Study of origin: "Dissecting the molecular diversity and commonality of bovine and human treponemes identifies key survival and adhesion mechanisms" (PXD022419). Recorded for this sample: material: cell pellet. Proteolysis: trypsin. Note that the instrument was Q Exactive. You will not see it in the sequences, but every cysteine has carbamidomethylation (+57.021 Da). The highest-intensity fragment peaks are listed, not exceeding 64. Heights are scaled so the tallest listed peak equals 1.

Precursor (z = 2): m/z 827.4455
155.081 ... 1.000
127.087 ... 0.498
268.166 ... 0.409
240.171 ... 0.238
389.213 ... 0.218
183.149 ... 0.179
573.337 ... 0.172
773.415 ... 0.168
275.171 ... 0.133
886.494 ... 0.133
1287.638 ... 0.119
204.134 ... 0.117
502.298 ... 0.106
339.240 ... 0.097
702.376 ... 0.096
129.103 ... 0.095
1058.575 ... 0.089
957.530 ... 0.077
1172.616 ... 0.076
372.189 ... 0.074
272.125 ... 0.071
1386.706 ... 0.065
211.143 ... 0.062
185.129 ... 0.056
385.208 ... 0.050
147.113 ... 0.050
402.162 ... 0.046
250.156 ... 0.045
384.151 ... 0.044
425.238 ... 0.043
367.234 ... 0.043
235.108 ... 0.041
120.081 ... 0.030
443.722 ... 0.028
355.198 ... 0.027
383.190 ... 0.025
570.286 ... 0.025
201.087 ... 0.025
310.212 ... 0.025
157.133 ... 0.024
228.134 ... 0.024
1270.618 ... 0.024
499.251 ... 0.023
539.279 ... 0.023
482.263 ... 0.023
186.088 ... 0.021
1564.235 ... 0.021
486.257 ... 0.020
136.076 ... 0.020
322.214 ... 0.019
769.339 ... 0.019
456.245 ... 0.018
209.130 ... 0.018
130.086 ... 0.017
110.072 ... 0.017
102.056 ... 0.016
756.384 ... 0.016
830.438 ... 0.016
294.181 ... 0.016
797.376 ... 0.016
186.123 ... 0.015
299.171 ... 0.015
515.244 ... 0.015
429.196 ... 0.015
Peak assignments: y1 147.113; y2 204.134; y3 275.171; y4 389.213; y5 502.298; y6 573.337; y7 702.376; y8 773.415; y9 886.494; y10 957.530; y11 1058.575; y12 1172.616; y13 1287.638; y14 1386.706; b2 155.081; b3 268.166; b4 367.234; b5 482.263; y1-H2O 129.103; y1-NH3 130.086; y2-H2O 186.123; y4-NH3 372.189; y8-NH3 756.384; y13-NH3 1270.618; b3-H2O 250.156; a2 127.087; a3 240.171; a4 339.240; int. AL-CO 157.133; int. PI-CO 183.149; int. AL 185.129; int. NA 186.088; int. AE 201.087; int. PI 211.143; int. LN 228.134; int. AEA 272.125; int. ALN 299.171; int. PIV 310.212; int. ALAE 385.208; int. DNTA 402.162; int. PIVD 425.238; int. PIVDN 539.279; immonium E 102.056
Potential peptides:
1. GPIVDNTALAEALNAGK [99%]
Modified residues: none | Formula: C71H120N20O25 | Monoisotopic mass: 1652.8733 Da | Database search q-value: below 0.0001 | Precursor neutral mass: 1652.876 Da | Order not shown by the fragments: G1-P2